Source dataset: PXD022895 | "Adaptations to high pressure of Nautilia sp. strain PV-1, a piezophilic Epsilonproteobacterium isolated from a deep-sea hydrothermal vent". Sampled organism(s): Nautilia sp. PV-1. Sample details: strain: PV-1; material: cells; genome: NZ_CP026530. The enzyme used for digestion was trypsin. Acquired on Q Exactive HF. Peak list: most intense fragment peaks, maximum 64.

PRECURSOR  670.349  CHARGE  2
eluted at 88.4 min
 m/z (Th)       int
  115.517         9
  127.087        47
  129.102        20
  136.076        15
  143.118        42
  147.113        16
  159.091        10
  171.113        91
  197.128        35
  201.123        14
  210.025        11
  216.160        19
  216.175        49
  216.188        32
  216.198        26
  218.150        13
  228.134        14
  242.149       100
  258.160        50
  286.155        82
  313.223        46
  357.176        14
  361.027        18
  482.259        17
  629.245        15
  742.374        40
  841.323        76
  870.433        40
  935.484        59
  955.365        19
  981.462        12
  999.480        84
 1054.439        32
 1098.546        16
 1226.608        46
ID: IGAVEQLM[Oxidation]TYAK
ID confidence: very strong
Mods: oxidation on M8 | Elemental formula: C59H98N14O19S | Monoisotopic mass: 1338.6853 Da | Intensity explained: 53% | Backbone bonds with an ion: 9 of 11 | From protein: Flagellar biosynthesis protein FlhF (NAMH_1350, B9L5V5) | Residues: 261-272
Annotated peaks: 129.102 -> y1-H2O; 136.076 -> Y immonium; 143.118 -> a2; 147.113 -> y1; 171.113 -> b2; 201.123 -> y2-NH3; 218.150 -> y2; 228.134 -> internal GAV; 242.149 -> b3; 357.176 -> internal VEQ; 482.259 -> y4; 742.374 -> y6; 870.433 -> y7; 935.484 -> y8-CH4SO; 981.462 -> y8-H2O; 999.480 -> y8; 1098.546 -> y9; 1226.608 -> y11